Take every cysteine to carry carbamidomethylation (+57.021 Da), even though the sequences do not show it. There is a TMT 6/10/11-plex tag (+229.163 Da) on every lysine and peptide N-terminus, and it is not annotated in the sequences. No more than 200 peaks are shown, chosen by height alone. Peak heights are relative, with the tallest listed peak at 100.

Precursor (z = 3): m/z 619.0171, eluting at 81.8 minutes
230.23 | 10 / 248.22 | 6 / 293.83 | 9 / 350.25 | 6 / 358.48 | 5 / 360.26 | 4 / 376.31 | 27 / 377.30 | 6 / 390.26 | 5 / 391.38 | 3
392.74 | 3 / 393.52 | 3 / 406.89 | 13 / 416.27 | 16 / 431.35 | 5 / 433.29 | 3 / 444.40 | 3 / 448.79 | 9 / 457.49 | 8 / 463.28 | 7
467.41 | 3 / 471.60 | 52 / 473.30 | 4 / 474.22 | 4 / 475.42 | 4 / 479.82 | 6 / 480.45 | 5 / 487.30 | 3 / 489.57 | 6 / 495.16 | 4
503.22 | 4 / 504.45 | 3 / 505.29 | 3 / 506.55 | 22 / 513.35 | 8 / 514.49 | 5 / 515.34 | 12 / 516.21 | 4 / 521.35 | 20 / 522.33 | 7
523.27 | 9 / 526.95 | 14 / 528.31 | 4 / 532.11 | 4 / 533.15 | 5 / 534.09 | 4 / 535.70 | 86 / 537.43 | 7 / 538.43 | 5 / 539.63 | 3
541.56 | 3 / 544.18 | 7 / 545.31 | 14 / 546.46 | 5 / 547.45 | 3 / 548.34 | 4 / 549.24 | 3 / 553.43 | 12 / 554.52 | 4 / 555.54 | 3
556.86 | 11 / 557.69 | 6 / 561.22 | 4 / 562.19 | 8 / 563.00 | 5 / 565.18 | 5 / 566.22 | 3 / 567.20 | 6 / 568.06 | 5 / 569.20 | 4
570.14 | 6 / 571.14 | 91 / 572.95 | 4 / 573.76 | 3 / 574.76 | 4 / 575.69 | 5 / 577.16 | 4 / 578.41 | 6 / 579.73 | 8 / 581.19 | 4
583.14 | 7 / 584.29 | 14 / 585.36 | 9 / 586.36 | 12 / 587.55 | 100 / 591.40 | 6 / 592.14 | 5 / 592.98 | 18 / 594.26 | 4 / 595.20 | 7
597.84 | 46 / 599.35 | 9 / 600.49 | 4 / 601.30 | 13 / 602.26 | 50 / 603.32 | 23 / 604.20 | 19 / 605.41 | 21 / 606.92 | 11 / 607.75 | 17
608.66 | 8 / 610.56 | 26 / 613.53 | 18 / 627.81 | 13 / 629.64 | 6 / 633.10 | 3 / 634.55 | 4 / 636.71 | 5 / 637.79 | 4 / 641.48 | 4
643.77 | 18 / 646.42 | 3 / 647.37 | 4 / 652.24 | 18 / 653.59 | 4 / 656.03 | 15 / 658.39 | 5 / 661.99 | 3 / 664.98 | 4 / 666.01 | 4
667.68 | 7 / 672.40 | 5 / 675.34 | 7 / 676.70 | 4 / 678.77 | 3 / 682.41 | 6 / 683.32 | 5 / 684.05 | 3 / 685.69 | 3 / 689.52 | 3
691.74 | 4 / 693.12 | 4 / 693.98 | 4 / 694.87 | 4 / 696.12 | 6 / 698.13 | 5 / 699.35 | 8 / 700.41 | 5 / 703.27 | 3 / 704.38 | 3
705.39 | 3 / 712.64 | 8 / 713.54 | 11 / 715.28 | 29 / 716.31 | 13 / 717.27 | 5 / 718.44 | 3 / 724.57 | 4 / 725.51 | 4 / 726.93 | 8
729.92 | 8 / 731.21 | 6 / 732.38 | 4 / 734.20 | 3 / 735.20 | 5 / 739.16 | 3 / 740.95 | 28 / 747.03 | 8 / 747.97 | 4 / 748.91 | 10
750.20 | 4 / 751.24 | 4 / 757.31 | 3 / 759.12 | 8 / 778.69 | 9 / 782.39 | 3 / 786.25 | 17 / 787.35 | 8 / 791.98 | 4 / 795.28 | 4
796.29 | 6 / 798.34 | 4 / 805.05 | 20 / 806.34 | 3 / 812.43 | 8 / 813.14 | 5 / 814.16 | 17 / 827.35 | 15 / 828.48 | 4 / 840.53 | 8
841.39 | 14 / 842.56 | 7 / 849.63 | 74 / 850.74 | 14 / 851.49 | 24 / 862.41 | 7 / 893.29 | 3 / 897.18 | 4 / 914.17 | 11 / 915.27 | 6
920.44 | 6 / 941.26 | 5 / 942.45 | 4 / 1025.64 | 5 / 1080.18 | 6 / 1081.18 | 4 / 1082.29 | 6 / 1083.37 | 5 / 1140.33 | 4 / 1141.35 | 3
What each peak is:
293.83 b3^2+
406.89 b5^2+
471.60 b6^2+
535.70 b7^2+
545.31 y5
546.46 y5 isotope
571.14 b8^2+
584.29 y6-H2O
586.36 b3
602.26 y6
603.32 y6 isotope
656.03 b10^2+
699.35 b4
715.28 y7
716.31 y7 isotope
786.25 y8
787.35 y8 isotope
812.43 b5 or b13^2+
Sequence: RAELLEQALGNAQGR [secure, 99%]
Modifications: only the fixed ones; Chemical formula: C75[13C]4H136N25[15N]O25; Calculated mass: 1854.0274 Da; Protein: Angiomotin-like protein 2 (AMOTL2, Q9Y2J4); Location: 454-468; Measured neutral mass: 1854.029 Da; Order not shown by the fragments: R1-E3, N11-R15

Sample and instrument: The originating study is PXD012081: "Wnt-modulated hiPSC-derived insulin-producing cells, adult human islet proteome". The sample material stems from Homo sapiens. Conditions of this sample: run type: fraction series; material: hiPSC-derived pancreatic endocrine cells and adult pancreatic islets (mixed in TMT pool); extract: basic pH reversed-phase peptide fraction. The digesting enzyme was trypsin. Fragmentation: CID; instrument: Orbitrap Fusion. Fragment masses are of low resolution, good to about 0.5 m/z.